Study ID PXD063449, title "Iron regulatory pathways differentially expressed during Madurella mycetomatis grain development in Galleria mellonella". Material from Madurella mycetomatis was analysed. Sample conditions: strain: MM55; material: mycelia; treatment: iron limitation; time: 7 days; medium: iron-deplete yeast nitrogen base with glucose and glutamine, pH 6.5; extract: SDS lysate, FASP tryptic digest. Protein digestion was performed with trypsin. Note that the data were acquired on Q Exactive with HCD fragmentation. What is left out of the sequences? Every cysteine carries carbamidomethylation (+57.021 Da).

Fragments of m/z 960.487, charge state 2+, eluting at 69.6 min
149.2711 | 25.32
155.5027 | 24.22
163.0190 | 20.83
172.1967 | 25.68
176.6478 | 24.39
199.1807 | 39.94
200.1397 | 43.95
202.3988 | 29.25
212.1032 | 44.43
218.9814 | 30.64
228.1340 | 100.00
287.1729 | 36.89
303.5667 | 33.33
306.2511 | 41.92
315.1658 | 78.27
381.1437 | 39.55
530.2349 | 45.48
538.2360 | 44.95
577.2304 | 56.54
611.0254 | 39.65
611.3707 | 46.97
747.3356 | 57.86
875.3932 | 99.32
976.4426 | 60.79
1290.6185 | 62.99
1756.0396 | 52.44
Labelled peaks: 577.2304 (b5), 747.3356 (b7), 875.3932 (b8), 976.4426 (b9), 315.1658 (int TVN)
Candidate: KDMSDGLQTTVNLGSGLIA (fairly confident)
PTMs: none; Monoisotopic mass: 1918.9670 Da; Explained intensity: 29%; Protein match: Mitochondrial phosphate carrier protein (MMYC01_208974, A0A175VVD3); Residues: 216-234; Taxon: Madurella mycetomatis; Precursor neutral mass: 1918.959 Da; Specificity: one end was not made by the enzyme; Residues whose order the peaks leave open: K1-D5, G6-L7, T10-A19